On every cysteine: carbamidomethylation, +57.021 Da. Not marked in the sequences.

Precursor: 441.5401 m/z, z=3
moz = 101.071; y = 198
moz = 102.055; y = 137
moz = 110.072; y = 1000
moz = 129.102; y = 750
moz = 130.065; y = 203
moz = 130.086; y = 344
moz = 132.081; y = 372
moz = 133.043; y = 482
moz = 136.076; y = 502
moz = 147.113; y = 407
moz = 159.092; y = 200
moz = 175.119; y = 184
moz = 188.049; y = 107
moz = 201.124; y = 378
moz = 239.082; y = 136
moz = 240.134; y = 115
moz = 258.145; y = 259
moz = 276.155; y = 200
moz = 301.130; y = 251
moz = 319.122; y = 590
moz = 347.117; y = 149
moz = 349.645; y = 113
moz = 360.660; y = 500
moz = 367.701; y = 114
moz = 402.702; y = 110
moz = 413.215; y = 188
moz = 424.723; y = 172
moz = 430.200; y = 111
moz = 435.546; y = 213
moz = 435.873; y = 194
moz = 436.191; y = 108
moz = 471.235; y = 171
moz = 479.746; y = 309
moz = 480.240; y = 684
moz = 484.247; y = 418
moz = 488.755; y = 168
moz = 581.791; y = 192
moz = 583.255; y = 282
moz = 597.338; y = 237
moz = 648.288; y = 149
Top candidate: CWQNHLAHEK, firm
Modifications: only the fixed ones
Calculated monoisotopic mass: 1321.5986 Da
Error: -0.1 ppm
Bond coverage: 9 of 9
From protein: WD repeat and FYVE domain-containing protein 3 (WDFY3, Q8IZQ1)
Position in protein: 2247-2256
Organism: Homo sapiens
Assignments:
101.071,immonium Q
102.055,immonium E
110.072,immonium H
129.102,y1-18
130.086,y1-17
133.043,a1
147.113,y1
159.092,immonium W
258.145,y2-18
276.155,y2
319.122,a2
347.117,b2
367.701,y6(2+)
413.215,y3
424.723,y7(2+)
479.746,y8-18(2+)
480.240,y8-17(2+)
484.247,y4
488.755,y8(2+)
581.791,y9(2+)
597.338,y5

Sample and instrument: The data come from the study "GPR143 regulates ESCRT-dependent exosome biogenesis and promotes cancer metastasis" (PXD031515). The sample was prepared from Homo sapiens. For these measurements the instrument was Q Exactive.